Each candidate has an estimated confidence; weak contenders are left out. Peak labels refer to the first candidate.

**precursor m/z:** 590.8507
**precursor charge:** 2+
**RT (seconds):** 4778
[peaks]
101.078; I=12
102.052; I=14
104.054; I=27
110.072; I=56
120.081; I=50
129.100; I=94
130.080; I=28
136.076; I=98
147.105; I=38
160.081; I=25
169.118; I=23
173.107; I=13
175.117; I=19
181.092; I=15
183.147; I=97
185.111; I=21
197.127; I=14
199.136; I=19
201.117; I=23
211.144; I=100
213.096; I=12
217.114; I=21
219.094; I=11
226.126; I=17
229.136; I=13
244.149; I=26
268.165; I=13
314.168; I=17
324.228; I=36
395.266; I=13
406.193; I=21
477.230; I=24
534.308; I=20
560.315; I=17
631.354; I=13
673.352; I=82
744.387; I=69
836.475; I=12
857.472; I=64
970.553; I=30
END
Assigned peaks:
406.193	y4+
477.230	y5+ +A
673.352	y7+ +PV
744.387	y8+ +A
857.472	y9+ +I
970.553	y10+ +L
534.308	y11++ +P
211.144	b2+ +IP
324.228	b3+ +L
183.147	a2+
197.127	int. PV
268.165	int. APV
395.266	int. PLIA
Top hit: IPLIAPVASGDK
Confidence in the match: near certain
Next best: n/a
PTMs: none | Elemental formula: C54H93N13O16 | Monoisotopic mass: 1179.6863 Da | Precursor error: +0.4 ppm | Intensity explained: 44% | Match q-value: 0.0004 | Precursor neutral mass: 1179.687 Da | Residues whose order the peaks leave open: P6-V7, S9-K12

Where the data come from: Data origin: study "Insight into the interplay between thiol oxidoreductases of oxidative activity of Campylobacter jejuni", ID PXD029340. The sample was obtained from Campylobacter jejuni subsp. jejuni 81116. Sample details: strain: 81116; genome: CP000814; material: cells; extract: periplasmic proteins (osmotic shock, TCA precipitation); medium: BHI with 5% fetal bovine serum; time: 16-18 h; setting: microaerobic, 37 °C. Protease for the digest: trypsin. Acquisition was done on Q Exactive.